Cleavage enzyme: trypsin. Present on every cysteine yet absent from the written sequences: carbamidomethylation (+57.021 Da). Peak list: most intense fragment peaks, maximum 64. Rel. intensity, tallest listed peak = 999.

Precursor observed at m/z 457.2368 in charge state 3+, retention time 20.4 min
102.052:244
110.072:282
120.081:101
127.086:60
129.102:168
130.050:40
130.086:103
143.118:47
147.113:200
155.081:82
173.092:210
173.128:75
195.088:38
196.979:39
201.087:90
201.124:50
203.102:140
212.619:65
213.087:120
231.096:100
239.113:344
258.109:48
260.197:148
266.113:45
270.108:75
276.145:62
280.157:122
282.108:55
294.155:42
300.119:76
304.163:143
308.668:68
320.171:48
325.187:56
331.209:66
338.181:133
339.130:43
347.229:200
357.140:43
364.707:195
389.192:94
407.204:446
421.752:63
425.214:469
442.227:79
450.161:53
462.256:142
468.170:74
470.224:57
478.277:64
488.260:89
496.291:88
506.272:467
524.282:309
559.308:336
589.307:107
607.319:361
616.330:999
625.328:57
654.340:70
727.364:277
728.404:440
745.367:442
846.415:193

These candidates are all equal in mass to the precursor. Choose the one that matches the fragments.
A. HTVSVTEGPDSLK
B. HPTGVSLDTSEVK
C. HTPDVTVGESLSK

Chosen: A (HTVSVTEGPDSLK). Match counts for b and y ions: 15 for A, 2 for B and 3 for C.

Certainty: firm
Peak assignments:
ion	m/z
y1	147.113
y2	260.197
y3	347.229
y4	462.256
y5	559.308
y5++	280.157
y6	616.330
y6++	308.668
y7	745.367
y8	846.415
b2	239.113
b3	338.181
b4	425.214
b5	524.282
b6	625.328
y1-H2O	129.102
y1-NH3	130.086
y7-H2O	727.364
b3-H2O	320.171
b4-H2O	407.204
b5-H2O	506.272
b6-H2O	607.319
b6-H2O++	304.163
internal GP-CO	127.086
internal GP	155.081
internal TV-CO	173.128
internal TV	201.124
internal TE-CO	203.102
internal PD	213.087
internal TE	231.096
internal GPD	270.108
internal PDS-H2O	282.108
internal PDS	300.119
internal GPDS	357.140
imm(H)	110.072